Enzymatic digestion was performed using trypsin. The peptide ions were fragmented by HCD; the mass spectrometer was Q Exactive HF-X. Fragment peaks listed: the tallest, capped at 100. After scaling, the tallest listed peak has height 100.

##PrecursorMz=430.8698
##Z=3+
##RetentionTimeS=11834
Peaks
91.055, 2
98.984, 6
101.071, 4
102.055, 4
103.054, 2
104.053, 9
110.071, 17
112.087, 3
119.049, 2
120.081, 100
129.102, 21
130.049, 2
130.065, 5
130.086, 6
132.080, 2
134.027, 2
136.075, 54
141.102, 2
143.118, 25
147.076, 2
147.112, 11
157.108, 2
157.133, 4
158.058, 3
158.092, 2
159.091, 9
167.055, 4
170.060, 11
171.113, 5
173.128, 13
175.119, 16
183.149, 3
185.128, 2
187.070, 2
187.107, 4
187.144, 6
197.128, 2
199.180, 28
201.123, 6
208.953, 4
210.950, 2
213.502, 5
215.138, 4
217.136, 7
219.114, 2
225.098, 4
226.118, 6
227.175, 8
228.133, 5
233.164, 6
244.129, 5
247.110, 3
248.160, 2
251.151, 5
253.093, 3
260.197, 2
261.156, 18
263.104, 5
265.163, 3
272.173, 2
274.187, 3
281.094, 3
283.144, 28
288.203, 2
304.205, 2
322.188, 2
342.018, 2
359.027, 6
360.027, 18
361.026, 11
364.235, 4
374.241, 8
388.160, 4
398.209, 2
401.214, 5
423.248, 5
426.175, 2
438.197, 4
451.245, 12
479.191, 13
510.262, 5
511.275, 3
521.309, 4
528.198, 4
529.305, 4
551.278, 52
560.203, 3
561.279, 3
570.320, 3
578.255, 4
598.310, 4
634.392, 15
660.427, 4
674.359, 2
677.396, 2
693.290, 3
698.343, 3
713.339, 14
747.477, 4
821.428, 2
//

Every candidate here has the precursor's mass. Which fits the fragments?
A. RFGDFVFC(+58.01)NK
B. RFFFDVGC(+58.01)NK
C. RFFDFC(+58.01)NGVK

Answer B: RFFFDVGC(+58.01)NK. Series b and y, matched ions: 2 for A, 8 for B and 4 for C.

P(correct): 0.99
Peaks accounted for: {"Imm-R-NH3": 112.087, "Imm-F": 120.081, "y1-H2O": 129.102, "y1-NH3": 130.086, "y1": 147.112, "y2-NH3": 244.129, "y2": 261.156, "a3": 423.248, "b3": 451.245, "y4": 479.191, "a4": 570.320, "y5": 578.255, "b4": 598.310, "y6": 693.290, "b5": 713.339}